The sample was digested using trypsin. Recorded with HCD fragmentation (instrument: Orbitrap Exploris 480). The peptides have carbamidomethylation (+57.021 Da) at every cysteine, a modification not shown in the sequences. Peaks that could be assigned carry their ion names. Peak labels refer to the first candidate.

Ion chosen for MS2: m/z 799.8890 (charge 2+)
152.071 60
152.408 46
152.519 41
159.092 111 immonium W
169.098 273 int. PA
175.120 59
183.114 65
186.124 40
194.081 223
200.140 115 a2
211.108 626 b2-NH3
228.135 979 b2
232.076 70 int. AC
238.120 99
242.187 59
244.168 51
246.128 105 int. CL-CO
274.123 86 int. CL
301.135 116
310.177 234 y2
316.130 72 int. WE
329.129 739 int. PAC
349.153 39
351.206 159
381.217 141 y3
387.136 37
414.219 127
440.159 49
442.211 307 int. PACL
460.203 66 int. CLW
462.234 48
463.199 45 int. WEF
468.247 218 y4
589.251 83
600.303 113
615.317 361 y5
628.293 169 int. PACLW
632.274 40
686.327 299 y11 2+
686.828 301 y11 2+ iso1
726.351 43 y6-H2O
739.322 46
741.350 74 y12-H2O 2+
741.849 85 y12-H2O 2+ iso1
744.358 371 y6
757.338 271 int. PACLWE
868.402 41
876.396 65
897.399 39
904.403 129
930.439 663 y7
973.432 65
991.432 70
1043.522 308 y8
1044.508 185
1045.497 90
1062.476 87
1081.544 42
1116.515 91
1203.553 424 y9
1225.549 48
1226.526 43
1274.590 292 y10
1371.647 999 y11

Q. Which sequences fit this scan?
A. VQPACLWEFSAYK (99%)